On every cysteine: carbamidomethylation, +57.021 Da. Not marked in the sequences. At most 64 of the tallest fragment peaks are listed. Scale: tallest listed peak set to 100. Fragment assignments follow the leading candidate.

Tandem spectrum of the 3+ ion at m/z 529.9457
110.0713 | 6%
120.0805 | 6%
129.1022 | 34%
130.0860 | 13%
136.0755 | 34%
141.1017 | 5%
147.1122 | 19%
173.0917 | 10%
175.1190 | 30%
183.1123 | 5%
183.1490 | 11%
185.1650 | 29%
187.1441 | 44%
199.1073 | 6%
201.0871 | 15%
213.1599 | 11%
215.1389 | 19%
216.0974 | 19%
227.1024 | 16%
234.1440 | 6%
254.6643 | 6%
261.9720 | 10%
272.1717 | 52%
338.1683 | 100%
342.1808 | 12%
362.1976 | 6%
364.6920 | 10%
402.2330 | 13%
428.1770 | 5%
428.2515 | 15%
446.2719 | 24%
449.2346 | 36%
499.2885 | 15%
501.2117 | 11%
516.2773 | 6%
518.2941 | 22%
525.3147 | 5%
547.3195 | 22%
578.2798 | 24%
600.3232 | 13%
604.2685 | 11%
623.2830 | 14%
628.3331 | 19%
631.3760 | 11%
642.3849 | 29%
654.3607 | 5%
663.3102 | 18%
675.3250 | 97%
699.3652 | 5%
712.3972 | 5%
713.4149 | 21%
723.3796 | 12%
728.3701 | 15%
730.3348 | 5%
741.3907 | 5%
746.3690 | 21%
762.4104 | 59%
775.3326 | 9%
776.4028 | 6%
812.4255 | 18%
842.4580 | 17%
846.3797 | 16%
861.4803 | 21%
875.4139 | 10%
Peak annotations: 129.1022 y1-H2O+, 130.0860 y1-NH3+, 147.1122 y1+, 173.0917 y3-NH3++, 187.1441 a2+, 199.1073 PE-CO internal, 201.0871 AE internal, 215.1389 b2+, 216.0974 NT internal, 227.1024 PE internal, 338.1683 y6++, 362.1976 y3+, 428.1770 PESN internal, 428.2515 IKAD internal, 449.2346 y4+, 578.2798 y5+, 642.3849 b6+, 675.3250 y6+, 713.4149 b7+, 728.3701 y7-H2O+, 746.3690 y7+, 842.4580 b8+, 875.4139 y8+
Candidate: TIKADLAEAPESNTK 0.99
Mods: none; Elemental formula: C67H114N18O26; Calculated monoisotopic mass: 1586.8152 Da; Error: +0.1 ppm; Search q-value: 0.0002
Probably mixed in: M[Oxidation]NKPIQVSGATGTLR, charge 3, m/z 530.29; its peaks: 175.1190 y1+, 446.2719 y4+, 547.3195 y5+, 762.4104 y8+, 861.4803 y9+

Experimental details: The material is from Trichoplax sp. H2. Recorded for this sample: material: whole animals. Digestion was done with trypsin. Setup: Q Exactive, HCD.